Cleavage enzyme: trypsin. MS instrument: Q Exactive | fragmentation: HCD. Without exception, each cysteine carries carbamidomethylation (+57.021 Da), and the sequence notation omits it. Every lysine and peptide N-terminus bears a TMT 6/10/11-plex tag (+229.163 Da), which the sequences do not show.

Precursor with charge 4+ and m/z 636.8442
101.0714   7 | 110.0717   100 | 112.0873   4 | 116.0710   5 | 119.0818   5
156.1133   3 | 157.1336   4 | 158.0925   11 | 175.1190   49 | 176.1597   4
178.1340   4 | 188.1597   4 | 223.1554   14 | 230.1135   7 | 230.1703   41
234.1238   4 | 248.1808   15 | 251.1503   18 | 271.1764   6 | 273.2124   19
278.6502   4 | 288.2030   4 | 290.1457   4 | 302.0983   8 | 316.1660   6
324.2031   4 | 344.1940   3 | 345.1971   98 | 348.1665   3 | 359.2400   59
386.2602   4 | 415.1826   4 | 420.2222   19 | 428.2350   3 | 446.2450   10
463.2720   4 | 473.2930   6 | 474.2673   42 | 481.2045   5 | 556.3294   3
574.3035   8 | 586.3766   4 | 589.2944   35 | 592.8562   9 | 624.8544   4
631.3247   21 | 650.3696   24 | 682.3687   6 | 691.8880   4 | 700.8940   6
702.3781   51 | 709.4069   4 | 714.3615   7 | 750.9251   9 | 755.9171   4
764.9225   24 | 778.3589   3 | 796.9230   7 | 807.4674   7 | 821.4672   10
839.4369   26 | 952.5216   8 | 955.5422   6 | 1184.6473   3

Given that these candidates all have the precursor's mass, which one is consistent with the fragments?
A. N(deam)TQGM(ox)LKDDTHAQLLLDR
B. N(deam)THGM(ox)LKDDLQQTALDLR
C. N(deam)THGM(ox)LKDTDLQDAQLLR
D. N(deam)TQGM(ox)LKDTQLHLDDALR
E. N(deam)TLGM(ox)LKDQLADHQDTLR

Best fit: D

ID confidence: 99%
Identified fragments: imm H = 110.0717 | b1 = 345.1971 | y3 = 359.2400 | y6 = 702.3781 | y1 = 175.1190 | y4 = 474.2673 | intact tag = 230.1703 | y5 = 589.2944 | y7 = 839.4369 | b4 = 631.3247 | y7 2+ = 420.2222 | int LH = 251.1503 | int LH-CO = 223.1554 | y1-NH3 = 158.0925 | b2 = 446.2450 | y8 = 952.5216 | int DDA = 302.0983 | b3 = 574.3035 | int TQ = 230.1135 | b5-CH4SO = 714.3615 | imm Q = 101.0714 | b10 2+ = 796.9230 | y2-NH3 = 271.1764 | int KD = 473.2930 | b8 2+ = 682.3687 | int HLDD = 481.2045 | imm R-NH3 = 112.0873 | int LKD = 586.3766 | int LDDA = 415.1826 | y2 = 288.2030 | b7 2+ = 624.8544 | b5 = 778.3589 | b2-H2O = 428.2350